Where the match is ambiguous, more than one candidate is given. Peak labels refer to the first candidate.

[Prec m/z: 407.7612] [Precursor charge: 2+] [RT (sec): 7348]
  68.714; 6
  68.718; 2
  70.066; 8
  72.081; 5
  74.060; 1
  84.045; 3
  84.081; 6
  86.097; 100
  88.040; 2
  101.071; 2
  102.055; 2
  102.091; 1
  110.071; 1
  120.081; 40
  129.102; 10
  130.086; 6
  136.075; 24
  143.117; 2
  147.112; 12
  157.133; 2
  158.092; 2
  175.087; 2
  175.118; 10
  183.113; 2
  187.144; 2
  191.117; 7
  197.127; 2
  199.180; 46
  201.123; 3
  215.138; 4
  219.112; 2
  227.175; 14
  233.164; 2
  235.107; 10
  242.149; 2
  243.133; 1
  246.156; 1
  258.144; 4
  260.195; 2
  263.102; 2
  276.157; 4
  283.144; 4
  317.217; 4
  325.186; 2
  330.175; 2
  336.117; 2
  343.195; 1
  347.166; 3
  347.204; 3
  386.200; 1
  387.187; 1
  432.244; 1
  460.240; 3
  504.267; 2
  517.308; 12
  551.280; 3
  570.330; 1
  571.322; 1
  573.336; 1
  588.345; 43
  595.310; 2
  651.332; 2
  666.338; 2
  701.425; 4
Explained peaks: y1 +R (175.118) | y2 +A (246.156) | y3 +T (347.204) | y5 +GL (517.308) | y6 +A (588.345) | y7 +L (701.425) | b2 +LL (227.175) | y1-NH3 (158.092) | y3-NH3 (330.175) | y6-H2O (570.330) | y6-NH3 (571.322) | a2 (199.180) | internal LT-CO (187.144) | internal LT-H2O (197.127) | internal LT (215.138) | internal LAG (242.149) | internal AGLT (343.195) | imm T (74.060) | imm L/I (86.097)
Shortlist: {"LLAGLTAR": "firm, 99%"}
Mods: none; Elemental formula: C36H67N11O10; Mass error: +0.7 ppm; Source protein: Titin isoform X1 (ttn.1, A0AC58GHJ4); Organism: Danio rerio; Neutral mass: 813.508 Da

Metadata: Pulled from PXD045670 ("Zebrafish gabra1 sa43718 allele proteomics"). The sample derives from Danio rerio. The sample: material: whole brain homogenate. The peptides result from digestion with trypsin. Analysis was carried out on Q Exactive.